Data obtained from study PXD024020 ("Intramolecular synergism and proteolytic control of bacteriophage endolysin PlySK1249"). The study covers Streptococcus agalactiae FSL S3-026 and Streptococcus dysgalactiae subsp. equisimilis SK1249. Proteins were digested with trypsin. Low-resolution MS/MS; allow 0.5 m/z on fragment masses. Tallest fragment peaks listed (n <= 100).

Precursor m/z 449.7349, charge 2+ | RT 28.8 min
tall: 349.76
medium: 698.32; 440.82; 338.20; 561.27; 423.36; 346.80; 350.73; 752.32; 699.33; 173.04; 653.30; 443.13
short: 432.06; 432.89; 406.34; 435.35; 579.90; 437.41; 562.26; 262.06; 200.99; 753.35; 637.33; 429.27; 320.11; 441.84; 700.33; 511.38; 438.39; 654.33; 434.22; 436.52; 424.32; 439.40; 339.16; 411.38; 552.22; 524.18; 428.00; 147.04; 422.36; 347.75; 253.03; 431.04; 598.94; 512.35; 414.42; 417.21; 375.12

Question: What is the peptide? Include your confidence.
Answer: SLHDAIDK - firm, 99%

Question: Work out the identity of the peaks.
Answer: 173.04 [a2], 200.99 [b2], 262.06 [y2], 320.11 [b3-H2O], 338.20 [b3], 349.76 [y6++], 406.34 [y7++], 429.27 [y4-NH3], 440.82 [prec-H2O++], 524.18 [b5], 561.27 [y5], 562.26 [y5 13C], 637.33 [b6], 698.32 [y6], 699.33 [y6 13C], 752.32 [b7], 753.35 [b7 13C]